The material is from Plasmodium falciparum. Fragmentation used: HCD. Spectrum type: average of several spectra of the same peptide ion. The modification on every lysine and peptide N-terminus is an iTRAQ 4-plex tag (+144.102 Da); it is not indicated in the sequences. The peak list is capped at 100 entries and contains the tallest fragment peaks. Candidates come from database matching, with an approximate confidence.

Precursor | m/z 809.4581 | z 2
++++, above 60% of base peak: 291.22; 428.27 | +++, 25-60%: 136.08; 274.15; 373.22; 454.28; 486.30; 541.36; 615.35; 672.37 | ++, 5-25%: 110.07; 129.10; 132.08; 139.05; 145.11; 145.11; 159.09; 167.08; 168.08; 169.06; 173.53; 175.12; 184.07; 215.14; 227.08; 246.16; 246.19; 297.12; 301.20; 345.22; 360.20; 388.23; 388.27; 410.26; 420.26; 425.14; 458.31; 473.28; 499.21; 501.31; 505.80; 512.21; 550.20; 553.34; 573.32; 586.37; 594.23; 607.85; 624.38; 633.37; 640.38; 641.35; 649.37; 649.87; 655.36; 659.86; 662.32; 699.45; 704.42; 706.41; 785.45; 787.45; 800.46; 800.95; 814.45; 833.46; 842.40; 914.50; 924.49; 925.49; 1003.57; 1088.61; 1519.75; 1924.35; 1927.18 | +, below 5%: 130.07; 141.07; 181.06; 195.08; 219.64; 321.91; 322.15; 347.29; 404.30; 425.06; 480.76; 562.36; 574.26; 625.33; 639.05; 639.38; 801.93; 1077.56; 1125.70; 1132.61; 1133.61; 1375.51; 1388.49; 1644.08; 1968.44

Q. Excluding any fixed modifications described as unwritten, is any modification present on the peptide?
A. None to report.

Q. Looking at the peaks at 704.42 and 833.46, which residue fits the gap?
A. The step is 129.04; glutamate (E) has residue mass 129.04 and matches it.

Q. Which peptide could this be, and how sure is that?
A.
1. EVLEGLEYLHK, 0.99

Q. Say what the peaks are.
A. 110.07 immonium H, 136.08 immonium Y, 145.11 intact tag, 246.16 a1, 274.15 b1, 291.22 y1, 345.22 a2, 373.22 b2, 410.26 y2-H2O, 428.27 y2, 458.31 a3, 486.30 b3, 541.36 y3, 615.35 b4, 655.36 b10-H2O 2+, 672.37 b5, 704.42 y4, 785.45 b6, 800.46 prec-H2O 2+, 800.95 prec-NH3 2+, 833.46 y5, 914.50 b7, 1003.57 y7, 1077.56 b8, 1132.61 y8, 1133.61 y8 13C

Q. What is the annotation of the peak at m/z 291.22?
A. The ion observed at m/z 291.22 is y1. It represents the last residue (K), charge 1+.

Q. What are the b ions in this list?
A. b1, b2, b3, b4, b5, b6, b7 and b8.

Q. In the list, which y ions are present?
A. y1, y2, y3, y4, y5, y7 and y8.